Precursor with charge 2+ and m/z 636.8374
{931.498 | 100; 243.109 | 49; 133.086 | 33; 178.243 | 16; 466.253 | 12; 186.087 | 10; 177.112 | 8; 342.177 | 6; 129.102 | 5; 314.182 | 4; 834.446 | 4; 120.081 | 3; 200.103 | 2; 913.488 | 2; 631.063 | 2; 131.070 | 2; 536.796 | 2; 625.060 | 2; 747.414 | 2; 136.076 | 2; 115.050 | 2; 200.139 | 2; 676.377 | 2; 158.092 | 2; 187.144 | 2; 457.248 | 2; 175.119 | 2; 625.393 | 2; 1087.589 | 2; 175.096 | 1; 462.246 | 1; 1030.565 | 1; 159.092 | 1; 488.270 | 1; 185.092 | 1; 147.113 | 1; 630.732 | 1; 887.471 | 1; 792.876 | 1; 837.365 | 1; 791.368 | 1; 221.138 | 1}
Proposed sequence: (carb)-AAGVPSATITWR, good, 90%
Monoisotopic mass: 1271.6622 Da
Mass error: -1.6 ppm
Cleavages seen: 9 of 11
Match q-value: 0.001
Organism: Homo sapiens
Observed mass: 1271.660 Da
Residues whose order the peaks leave open: T8-I9, T10-W11
Fragment assignments:
ion	m/z
b1	115.050
a2	158.092
Imm-W	159.092
y1	175.119
int(PS)	185.092
b2	186.087
b3	243.109
a4	314.182
b4	342.177
y8-H2O++	457.248
y3	462.246
y8++	466.253
y5	676.377
y6	747.414
y7	834.446
y8-H2O	913.488
y8	931.498
y9	1030.565
y10	1087.589

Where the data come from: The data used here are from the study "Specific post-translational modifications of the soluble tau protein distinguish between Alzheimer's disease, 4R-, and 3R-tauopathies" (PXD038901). Sample species: Homo sapiens. Proteins were subjected to digestion with trypsin. Acquisition details: instrument Orbitrap Fusion Lumos, fragmentation HCD.